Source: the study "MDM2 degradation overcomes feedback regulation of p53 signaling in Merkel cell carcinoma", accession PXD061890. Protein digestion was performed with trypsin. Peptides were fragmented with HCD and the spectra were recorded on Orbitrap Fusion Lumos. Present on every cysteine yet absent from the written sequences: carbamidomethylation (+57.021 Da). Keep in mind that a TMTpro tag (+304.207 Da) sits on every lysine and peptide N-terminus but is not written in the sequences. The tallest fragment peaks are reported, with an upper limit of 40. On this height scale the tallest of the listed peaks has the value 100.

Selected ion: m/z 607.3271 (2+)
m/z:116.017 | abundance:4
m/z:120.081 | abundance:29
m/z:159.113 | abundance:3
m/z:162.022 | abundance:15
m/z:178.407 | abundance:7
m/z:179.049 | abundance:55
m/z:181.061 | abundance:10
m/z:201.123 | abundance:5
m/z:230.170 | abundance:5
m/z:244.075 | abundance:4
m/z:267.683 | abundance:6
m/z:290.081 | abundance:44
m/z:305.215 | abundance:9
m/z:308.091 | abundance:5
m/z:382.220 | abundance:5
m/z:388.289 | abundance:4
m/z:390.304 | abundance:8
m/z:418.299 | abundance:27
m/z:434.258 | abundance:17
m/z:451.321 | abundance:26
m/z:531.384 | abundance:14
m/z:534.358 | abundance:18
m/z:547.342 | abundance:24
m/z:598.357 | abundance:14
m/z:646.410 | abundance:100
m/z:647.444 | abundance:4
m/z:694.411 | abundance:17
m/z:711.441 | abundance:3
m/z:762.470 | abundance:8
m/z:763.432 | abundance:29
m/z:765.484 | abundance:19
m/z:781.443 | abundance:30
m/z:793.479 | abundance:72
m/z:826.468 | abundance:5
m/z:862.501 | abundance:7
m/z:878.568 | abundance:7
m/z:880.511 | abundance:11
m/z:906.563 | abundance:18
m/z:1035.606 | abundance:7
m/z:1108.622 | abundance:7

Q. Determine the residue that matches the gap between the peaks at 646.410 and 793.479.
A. A residue mass of 147.068, that of phenylalanine (F), matches the observed gap of 147.069.

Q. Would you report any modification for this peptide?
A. Nope.

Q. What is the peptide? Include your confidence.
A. LIDFLEC
Estimated confidence: firm

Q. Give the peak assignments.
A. y1 179.049; y2 308.091; b1 418.299; b2 531.384; b3 646.410; b4 793.479; b5 906.563; b6 1035.606; y2-H2O 290.081; a1 390.304; a4 765.484; a5 878.568; imm F 120.081; intact tag 305.215

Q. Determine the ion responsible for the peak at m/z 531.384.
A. It is b2 at m/z 531.384: the first 2 residues (LI), charge 1+.

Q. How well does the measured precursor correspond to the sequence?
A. Error in ppm: +0.9 (calculated m/z 607.3265).